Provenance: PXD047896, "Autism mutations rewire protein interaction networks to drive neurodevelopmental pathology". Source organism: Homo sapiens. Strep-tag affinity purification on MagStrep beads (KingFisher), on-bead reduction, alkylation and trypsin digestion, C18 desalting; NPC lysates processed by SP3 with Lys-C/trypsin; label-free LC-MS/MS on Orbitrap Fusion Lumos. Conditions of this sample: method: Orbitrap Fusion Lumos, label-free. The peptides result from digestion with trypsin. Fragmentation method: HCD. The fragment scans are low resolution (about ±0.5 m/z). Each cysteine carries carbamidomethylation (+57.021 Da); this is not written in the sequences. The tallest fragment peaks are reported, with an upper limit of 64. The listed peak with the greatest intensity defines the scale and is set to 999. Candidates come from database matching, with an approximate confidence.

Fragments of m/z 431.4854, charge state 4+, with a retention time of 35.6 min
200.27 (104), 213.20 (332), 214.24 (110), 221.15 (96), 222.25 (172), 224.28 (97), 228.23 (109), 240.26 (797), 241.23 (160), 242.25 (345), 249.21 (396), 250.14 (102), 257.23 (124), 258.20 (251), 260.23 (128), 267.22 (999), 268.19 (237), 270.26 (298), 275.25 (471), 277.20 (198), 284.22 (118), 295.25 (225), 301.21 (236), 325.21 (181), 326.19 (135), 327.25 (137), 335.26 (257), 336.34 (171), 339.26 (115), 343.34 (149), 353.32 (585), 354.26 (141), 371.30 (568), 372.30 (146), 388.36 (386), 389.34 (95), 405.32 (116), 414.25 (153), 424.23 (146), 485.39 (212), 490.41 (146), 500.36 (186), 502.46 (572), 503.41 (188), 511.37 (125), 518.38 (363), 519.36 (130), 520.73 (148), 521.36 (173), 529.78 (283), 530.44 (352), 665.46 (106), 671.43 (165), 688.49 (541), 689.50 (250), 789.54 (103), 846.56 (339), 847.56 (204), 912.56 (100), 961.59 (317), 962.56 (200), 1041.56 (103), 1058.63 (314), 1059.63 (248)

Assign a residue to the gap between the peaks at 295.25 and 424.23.
The step is 128.98; glutamate (E) has residue mass 129.04 and matches it.

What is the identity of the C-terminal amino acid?
Lysine (K)

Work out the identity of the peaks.
275.25 y2; 388.36 y3; 502.46 y4; 688.49 y5; 789.54 y6; 846.56 y7; 961.59 y8; 1058.63 y9; 529.78 y9(2+); 295.25 b2; 424.23 b3; 665.46 b5; 518.38 b9(2+); 257.23 y2-H2O; 258.20 y2-NH3; 371.30 y3-NH3; 485.39 y4-NH3; 671.43 y5-NH3; 1041.56 y9-NH3; 267.22 a2; 372.30 y3-NH3 iso1; 389.34 y3 iso1; 503.41 y4 iso1; 689.50 y5 iso1; 847.56 y7 iso1; 962.56 y8 iso1; 1059.63 y9 iso1

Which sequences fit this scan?
FFEKLPDGTWNLKK - 99%

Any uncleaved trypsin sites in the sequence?
Cleavage was missed after K4 and K13, for a total of 2.

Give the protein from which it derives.
Dual specificity tyrosine-phosphorylation-regulated kinase 1A (DYRK1A, Q13627), residues 394 to 407.